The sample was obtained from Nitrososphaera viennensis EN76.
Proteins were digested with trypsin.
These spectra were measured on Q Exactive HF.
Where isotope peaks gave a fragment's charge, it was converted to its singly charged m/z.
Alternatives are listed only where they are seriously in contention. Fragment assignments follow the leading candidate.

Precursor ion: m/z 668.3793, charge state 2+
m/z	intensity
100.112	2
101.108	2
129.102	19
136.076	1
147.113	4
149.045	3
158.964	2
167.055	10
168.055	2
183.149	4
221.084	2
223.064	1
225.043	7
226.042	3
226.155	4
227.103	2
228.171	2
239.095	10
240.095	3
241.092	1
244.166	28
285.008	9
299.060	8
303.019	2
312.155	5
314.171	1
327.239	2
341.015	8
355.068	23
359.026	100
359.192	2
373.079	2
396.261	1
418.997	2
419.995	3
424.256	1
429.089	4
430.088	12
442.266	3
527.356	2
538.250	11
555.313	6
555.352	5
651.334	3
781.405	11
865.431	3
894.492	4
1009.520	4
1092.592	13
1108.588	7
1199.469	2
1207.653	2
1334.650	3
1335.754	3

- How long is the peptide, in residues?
  A total of 12 residues.

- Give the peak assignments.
  101.108 a1, 129.102 y1-H2O, 147.113 y1, 226.155 y2-H2O, 228.171 b2, 244.166 y2, 312.155 internal-PVD, 314.171 internal-VVD, 327.239 b3, 359.192 y3, 424.256 b4-H2O, 442.266 b4, 527.356 a5, 538.250 internal-PEPVD, 555.313 y5, 555.352 b5, 781.405 y7, 894.492 y8, 1009.520 y9, 1092.592 b10, 1108.588 y10, 1207.653 y11, 1335.754 parent

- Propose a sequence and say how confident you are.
  KVVDLPEPVDPK, probability 0.99

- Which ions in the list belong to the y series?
  y1, y2, y3, y5, y7, y8, y9, y10 and y11.

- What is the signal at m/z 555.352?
  It is b5 at m/z 555.352: the first 5 residues (KVVDL), charge 1+.